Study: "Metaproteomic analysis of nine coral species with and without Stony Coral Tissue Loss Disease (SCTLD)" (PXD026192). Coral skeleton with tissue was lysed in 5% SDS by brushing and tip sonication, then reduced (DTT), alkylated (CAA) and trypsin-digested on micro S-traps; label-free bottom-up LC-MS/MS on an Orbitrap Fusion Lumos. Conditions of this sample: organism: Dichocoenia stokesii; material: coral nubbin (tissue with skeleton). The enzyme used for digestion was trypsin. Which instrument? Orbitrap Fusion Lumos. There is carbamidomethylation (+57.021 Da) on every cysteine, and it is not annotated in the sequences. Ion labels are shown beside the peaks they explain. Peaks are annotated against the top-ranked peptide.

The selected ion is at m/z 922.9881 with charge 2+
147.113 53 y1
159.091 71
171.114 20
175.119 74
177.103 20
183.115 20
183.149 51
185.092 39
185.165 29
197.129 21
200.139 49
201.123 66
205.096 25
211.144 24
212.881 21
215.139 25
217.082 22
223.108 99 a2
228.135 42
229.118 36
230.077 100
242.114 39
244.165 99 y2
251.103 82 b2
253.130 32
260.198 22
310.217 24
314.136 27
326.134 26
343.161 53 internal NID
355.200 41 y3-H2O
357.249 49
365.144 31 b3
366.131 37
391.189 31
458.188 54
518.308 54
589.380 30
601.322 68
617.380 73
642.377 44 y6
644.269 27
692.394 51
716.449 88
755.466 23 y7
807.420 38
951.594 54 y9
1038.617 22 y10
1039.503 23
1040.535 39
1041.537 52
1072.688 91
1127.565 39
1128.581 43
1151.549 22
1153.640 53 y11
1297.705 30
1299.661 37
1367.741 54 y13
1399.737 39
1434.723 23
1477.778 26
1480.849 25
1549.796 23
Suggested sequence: SYNIDVN(+0.98)SPVIGVIEPK
Match confidence: 0.98
Monoisotopic mass: 1843.9567 Da
Error: +2.7 ppm
Backbone bonds with an ion: 10 of 16
Precursor neutral mass: 1843.962 Da
Order not shown by the fragments: S1-Y2, D5-V6, P9-V10, G12-E15